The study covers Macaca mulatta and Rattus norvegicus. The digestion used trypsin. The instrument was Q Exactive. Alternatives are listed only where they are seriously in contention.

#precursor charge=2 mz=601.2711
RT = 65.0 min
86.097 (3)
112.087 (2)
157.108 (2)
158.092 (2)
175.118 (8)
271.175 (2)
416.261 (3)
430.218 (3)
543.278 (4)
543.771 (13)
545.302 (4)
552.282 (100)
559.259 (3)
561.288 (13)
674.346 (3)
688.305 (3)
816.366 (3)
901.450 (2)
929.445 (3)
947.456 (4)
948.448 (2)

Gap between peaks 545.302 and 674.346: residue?
gap=129.044; residue=glutamate (E); residue mass=129.043

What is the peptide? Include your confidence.
RGFS(+79.97)EEQLR (99%)

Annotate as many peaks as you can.
m/z 86.097: L/I immonium
m/z 112.087: R-17 immonium
m/z 157.108: y1-18
m/z 158.092: y1-17
m/z 175.118: y1
m/z 271.175: y2-17
m/z 416.261: y3
m/z 430.218: b4-98
m/z 545.302: y4
m/z 552.282: precursor-98^2
m/z 559.259: b5-98
m/z 674.346: y5
m/z 688.305: b6-98
m/z 816.366: b7-98
m/z 929.445: b8-98
m/z 947.456: y8-98

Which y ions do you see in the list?
y1, y3, y4 and y5.

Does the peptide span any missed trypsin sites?
It contains 1, located after R1.

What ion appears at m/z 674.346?
That peak, m/z 674.346, is y5: the last 5 residues (EEQLR), charge 1+.